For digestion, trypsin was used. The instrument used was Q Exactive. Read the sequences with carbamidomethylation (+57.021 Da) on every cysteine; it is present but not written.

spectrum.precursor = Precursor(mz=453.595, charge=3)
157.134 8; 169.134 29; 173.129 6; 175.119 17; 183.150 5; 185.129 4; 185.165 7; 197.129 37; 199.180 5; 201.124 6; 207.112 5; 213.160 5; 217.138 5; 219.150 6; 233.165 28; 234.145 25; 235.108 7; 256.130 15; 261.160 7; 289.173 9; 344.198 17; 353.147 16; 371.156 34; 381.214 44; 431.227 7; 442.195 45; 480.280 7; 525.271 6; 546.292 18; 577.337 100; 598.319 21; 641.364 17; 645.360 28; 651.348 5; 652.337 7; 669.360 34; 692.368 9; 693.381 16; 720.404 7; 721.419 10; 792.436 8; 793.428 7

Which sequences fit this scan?
KVPGTDAIPVFSK (confidence 99%)

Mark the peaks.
[(234.145, "y2"), (256.130, "internal-PGT"), (289.173, "y5 2+"), (344.198, "internal-PVF"), (371.156, "internal-PGTD"), (381.214, "y3"), (431.227, "internal-PVFS"), (442.195, "internal-PGTDA"), (480.280, "y4"), (577.337, "y5"), (598.319, "b6"), (641.364, "a7"), (651.348, "b7-H2O"), (652.337, "b7-NH3"), (669.360, "b7")]